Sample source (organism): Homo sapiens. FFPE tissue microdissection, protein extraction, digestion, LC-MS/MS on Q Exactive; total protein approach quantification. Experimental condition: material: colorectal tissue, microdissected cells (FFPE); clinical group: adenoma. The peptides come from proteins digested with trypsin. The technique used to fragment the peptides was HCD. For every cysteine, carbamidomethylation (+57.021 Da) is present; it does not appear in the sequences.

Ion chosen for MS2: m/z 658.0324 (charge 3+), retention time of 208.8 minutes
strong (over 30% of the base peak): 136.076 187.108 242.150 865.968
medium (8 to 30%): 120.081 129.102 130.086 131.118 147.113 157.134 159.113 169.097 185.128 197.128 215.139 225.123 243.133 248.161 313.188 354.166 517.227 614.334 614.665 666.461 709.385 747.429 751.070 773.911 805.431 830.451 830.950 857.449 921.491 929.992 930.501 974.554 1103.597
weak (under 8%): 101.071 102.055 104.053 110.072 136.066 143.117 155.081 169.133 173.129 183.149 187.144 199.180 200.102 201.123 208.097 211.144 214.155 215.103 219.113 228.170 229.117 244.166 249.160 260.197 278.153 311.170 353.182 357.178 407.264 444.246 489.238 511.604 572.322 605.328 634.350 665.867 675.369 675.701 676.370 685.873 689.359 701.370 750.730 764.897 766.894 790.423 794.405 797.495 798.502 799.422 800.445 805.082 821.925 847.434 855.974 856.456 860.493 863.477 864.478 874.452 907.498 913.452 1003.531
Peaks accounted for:
* 101.071 = Q immonium
* 102.055 = E immonium
* 129.102 = y1-H2O
* 130.086 = y1-NH3
* 147.113 = y1
* 157.134 = internal-AL-CO
* 185.128 = internal-AL
* 187.144 = internal-LT-CO
* 197.128 = internal-LT-H2O
* 200.102 = internal-QA
* 214.155 = a2
* 215.139 = internal-LT
* 225.123 = b2-NH3
* 242.150 = b2
* 243.133 = internal-LE
* 248.161 = y2
* 313.188 = b3
* 357.178 = internal-NLE
* 634.350 = y5
* 665.867 = y11(2+)
* 709.385 = y12(2+)
* 747.429 = y6
* 764.897 = y13-H2O(2+)
* 773.911 = y13(2+)
* 821.925 = y14-NH3(2+)
* 830.451 = y14(2+)
* 830.950 = y14(2+) isotope
* 857.449 = y15-NH3(2+)
* 865.968 = y15(2+)
* 921.491 = y16-NH3(2+)
* 929.992 = y16(2+)
* 930.501 = y16(2+) isotope
* 974.554 = y8
* 1103.597 = y9
Match: IQALESNLENLLTRETK
How sure: confident
Modifications: none
Backbone bonds with an ion: 12 of 16
Protein match: TBC1 domain family member 4 (TBC1D4, O60343)
Position in protein: 1227-1243
Protein's organism: Homo sapiens